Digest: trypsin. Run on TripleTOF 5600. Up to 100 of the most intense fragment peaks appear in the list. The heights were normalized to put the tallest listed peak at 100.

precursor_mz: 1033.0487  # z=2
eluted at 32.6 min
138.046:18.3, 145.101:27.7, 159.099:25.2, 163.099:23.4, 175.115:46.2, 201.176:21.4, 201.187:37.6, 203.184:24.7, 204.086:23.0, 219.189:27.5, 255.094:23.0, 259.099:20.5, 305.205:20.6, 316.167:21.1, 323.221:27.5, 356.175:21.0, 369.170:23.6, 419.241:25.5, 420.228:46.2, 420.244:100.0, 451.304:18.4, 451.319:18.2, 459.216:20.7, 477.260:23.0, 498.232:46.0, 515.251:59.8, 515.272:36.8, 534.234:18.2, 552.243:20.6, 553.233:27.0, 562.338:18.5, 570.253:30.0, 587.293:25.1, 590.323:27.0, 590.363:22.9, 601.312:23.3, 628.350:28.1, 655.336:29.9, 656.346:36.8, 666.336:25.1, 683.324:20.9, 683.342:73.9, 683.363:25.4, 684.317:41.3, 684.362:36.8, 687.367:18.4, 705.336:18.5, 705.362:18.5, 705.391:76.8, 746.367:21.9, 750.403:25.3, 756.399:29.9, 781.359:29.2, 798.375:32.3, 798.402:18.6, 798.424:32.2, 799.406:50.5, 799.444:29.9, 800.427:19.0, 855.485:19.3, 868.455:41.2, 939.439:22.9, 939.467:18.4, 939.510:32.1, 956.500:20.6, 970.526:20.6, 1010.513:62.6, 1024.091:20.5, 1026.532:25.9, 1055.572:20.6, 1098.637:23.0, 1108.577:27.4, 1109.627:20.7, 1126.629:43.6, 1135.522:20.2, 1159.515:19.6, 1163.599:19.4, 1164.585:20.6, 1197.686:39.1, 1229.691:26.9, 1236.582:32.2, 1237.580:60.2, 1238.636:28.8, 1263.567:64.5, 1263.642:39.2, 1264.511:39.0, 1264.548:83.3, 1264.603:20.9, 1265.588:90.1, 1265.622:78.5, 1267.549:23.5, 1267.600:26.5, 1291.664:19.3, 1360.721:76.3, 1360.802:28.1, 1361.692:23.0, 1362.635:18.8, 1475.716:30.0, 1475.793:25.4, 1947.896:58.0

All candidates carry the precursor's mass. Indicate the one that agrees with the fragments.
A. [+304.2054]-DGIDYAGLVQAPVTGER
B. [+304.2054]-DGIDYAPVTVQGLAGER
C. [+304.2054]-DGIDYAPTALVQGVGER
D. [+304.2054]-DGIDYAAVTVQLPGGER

The answer is D, [+304.2054]-DGIDYAAVTVQLPGGER.

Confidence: confident
Assignments: y1 +R (175.115), y5 (515.251), y6 +L (628.350), y7 +Q (756.399), y8 +V (855.485), y9 +T (956.500), y10 +V (1055.572), y11 +A (1126.629), y13 +YA (1360.721), b1 +[+304.2054]-D (420.244), b2 +G (477.260), b4 +ID (705.362), b6 +YA (939.467), b7 +A (1010.513), y5-NH3 (498.232), y12-H2O^2 (590.323), b4-H2O (687.367), b10-H2O (1291.664)